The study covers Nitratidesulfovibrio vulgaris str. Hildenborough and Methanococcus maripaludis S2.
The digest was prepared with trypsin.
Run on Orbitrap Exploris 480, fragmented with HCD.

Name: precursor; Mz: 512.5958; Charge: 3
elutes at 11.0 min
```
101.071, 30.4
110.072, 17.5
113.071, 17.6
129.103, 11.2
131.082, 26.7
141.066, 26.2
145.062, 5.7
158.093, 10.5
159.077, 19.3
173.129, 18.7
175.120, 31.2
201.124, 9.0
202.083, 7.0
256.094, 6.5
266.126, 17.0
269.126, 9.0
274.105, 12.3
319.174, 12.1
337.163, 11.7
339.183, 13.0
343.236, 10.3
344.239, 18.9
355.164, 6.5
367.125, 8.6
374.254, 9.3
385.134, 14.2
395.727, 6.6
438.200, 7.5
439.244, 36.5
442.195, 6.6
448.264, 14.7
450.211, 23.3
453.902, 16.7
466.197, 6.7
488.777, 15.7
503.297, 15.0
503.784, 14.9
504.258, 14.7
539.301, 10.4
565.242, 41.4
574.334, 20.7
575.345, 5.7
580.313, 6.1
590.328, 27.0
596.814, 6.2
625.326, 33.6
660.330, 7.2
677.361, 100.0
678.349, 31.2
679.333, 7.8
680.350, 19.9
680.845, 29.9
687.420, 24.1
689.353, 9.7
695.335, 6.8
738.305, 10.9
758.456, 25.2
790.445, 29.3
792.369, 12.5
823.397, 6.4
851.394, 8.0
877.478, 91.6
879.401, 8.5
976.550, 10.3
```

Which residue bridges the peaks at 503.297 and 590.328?
The residue mass of serine (S) is 87.032, which matches the gap of 87.031.

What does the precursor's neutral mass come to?
From (m/z − 1.00728) × 3 we get 1534.766 Da.

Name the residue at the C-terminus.
Arginine, symbol R.

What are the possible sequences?
GTQGDTVSISSEAKR (prob. 99%)

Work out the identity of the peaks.
101.071 imm Q
131.082 a2
141.066 b2-H2O
158.093 y1-NH3
159.077 b2
173.129 TV-CO internal
175.120 y1
201.124 TV internal
256.094 GDT-H2O internal
269.126 b3-H2O
274.105 GDT internal
339.183 y6²⁺
374.254 y3
395.727 y7²⁺
439.244 y8²⁺
488.777 y9²⁺
503.297 y4
539.301 y10²⁺
590.328 y5
596.814 y11²⁺
625.326 y12²⁺
660.330 y6-NH3
677.361 y6
680.350 y13-H2O²⁺
680.845 y13-NH3²⁺
689.353 y13²⁺
790.445 y7
877.478 y8
976.550 y9
Further peaks fit a co-eluting peptide: GSSNLDMGSR (2+), giving b2 145.062, y3 319.174, y4 450.211, y5 565.242, y7 792.369, y8 879.401